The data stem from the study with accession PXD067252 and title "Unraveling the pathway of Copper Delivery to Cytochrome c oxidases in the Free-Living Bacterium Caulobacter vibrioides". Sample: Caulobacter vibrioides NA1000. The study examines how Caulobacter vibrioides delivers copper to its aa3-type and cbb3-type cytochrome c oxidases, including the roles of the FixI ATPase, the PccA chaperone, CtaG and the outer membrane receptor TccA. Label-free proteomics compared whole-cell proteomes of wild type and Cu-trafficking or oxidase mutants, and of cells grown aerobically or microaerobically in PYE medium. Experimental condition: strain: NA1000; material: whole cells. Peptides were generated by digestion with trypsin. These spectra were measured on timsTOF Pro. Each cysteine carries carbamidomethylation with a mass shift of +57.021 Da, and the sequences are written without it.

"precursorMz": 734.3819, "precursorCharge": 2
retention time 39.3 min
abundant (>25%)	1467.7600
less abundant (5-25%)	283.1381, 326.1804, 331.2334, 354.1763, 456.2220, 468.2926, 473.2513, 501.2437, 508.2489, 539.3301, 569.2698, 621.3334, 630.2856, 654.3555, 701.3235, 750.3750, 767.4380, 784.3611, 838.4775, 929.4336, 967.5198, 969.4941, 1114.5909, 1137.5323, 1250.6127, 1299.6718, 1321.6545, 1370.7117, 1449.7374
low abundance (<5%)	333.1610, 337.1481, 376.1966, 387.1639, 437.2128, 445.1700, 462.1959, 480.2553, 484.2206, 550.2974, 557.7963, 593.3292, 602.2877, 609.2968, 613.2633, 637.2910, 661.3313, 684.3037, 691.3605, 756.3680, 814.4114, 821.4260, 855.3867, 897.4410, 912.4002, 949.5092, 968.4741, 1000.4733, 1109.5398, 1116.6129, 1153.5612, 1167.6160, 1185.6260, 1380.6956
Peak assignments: b3 = 283.1381, a4 = 326.1804, y3 = 331.2334, b4-NH3 = 337.1481, b4 = 354.1763, int(LDAH) = 437.2128, int(NAFE) = 462.1959, y4 = 468.2926, a5 = 473.2513, b5-NH3 = 484.2206, b5 = 501.2437, y5 = 539.3301, y10++ = 557.7963, b11++ = 569.2698, b6-NH3 = 613.2633, b6 = 630.2856, y6 = 654.3555, b13++ = 661.3313, b7-NH3 = 684.3037, b7 = 701.3235, y7 = 767.4380, b8 = 814.4114, y8 = 838.4775, b9-NH3 = 912.4002, b9 = 929.4336, y9-H2O = 949.5092, y9 = 967.5198, b10 = 1000.4733, a11 = 1109.5398, y10 = 1114.5909, b11 = 1137.5323, y11-H2O = 1167.6160, y11 = 1185.6260, b12 = 1250.6127, y12 = 1299.6718, b13 = 1321.6545, y13 = 1370.7117, p = 1467.7600
Top hit: PANAFEALDAHIAK
ID confidence: 0.99
Molecular formula: C66H102N18O20 | Calculated monoisotopic mass: 1466.7518 Da | Intensity explained: 80% | Bonds covered: 13 of 13 | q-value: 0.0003 | Protein: Transketolase (CCNA_03735, A0A0H3CFS6) | Protein positions: 327-340 | Protein's organism: Caulobacter vibrioides | Observed mass: 1466.749 Da | Cleavage: one end was not made by the enzyme | Residues the ladder does not order: none